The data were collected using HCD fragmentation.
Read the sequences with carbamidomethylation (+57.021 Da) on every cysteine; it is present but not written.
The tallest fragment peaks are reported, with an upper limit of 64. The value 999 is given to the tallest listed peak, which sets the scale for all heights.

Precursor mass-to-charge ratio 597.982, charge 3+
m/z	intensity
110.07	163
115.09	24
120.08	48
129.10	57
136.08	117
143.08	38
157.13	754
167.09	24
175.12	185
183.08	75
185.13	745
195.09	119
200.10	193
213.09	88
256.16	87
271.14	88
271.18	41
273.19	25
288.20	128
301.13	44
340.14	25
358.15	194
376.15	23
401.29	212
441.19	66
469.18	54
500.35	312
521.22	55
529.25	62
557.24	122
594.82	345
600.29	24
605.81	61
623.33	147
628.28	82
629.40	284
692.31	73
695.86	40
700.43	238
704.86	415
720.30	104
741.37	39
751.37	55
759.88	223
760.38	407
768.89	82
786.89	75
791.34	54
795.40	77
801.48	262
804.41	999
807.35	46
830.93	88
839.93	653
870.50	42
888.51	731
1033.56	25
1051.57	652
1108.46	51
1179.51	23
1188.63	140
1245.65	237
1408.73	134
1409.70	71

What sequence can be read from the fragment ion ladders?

The neutral mass is 1790.924 Da for the 3+ precursor at m/z 597.982.

Take water plus a proton (19.018) as the start and read the y series from the C-terminus:
y1 175.12: +156.10 = R
y2 288.20: +113.08 = L/I
y3 401.29: +113.09 = L/I
y4 500.35: +99.06 = V
y5 629.40: +129.05 = E
y6 700.43: +71.03 = A
y7 801.48: +101.05 = T
y8 888.51: +87.03 = S
y9 1051.57: +163.06 = Y
y10 1188.63: +137.06 = H
y11 1245.65: +57.02 = G
y12 1408.73: +163.08 = Y
Final y -> MH+: 383.20 = an unread stretch

b series, reading in from the N-terminus, initial value a proton (1.007):
b2 185.13: +184.12 = a gap that may be A + L/I (this step gives no order)
b3 256.16: +71.03 = A
b? 741.37: +485.21 = an unread stretch

Across the two ladders, b 256.16 to the complement of y 1408.73: 128.05 = Q

Partial sequence: [gap 184.12]AQYGHYSTAEVLLR. Read L as L or I.

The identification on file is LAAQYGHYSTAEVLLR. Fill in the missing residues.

The gap of 184.12 is LA, calculated 184.121.
Peptide mass: 1790.932 Da (calculated).

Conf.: firm
Explained peaks: y1 at 175.12, y2 at 288.20, y3 at 401.29, y4 at 500.35, y5 at 629.40, y6 at 700.43, y7 at 801.48, y8 at 888.51, y9 at 1051.57, y10 at 1188.63, y10^2 at 594.82, y11 at 1245.65, y11^2 at 623.33, y12 at 1408.73, y12^2 at 704.86, y13^2 at 768.89, y14^2 at 804.41, y15^2 at 839.93, b2 at 185.13, b3 at 256.16, b7 at 741.37, y2-NH3 at 271.18, y8-H2O at 870.50, y9-H2O at 1033.56, y12-H2O^2 at 695.86, y13-H2O^2 at 759.88, y13-NH3^2 at 760.38, y14-H2O^2 at 795.40, y15-H2O^2 at 830.93, a2 at 157.13, AA-CO internal at 115.09, AA internal at 143.08, GH-CO internal at 167.09, GH internal at 195.09, AQ internal at 200.10, AAQ internal at 271.14, HY internal at 301.13, YGH internal at 358.15, YGHY internal at 521.22, H immonium at 110.07, Y immonium at 136.08